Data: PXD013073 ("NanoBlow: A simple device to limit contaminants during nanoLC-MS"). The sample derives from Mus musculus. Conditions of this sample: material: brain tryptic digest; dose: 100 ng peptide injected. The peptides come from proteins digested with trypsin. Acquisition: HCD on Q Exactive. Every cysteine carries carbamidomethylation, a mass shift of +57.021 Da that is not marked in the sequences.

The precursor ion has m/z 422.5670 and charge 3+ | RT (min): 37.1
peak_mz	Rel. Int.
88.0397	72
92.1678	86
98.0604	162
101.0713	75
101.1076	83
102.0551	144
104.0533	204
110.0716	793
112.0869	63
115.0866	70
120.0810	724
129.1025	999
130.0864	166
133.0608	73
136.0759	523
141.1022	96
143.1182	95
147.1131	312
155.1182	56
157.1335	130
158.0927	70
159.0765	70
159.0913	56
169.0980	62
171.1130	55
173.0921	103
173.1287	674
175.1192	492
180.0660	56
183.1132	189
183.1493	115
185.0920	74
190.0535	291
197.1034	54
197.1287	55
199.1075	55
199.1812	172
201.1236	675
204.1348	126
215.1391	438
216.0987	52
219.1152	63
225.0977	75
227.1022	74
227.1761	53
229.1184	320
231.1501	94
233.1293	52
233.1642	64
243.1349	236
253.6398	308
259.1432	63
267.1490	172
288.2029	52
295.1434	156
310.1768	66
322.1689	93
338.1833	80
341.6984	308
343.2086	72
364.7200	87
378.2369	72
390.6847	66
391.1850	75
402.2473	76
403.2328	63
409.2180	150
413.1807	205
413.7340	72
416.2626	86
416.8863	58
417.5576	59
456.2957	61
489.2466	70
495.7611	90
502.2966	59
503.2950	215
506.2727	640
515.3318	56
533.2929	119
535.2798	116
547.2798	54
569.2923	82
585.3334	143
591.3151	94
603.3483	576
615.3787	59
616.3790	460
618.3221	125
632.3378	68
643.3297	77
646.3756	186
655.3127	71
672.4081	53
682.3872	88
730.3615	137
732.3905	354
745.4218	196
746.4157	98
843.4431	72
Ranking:
- KFFLSHPAYR [almost certain, 99%]
Mods: none | Formula: C62H88N16O13 | Mass error: +5.9 ppm | Intensity explained: 28% | Residues the ladder does not order: none
Identified fragments: 175.1192 -> y1 +R, 338.1833 -> y2 +Y, 409.2180 -> y3 +A, 506.2727 -> y4 +P, 253.6398 -> y4^2, 643.3297 -> y5 +H, 322.1689 -> y5^2, 730.3615 -> y6 +S, 843.4431 -> y7 +L, 495.7611 -> y8^2 +F, 569.2923 -> y9^2 +F, 158.0927 -> y1-NH3, 489.2466 -> y4-NH3, 259.1432 -> b2-NH3, 101.1076 -> a1, 416.8863 -> precursor-NH3^3, 110.0716 -> imm. H, 112.0869 -> imm. R-NH3, 120.0810 -> imm. F, 136.0759 -> imm. Y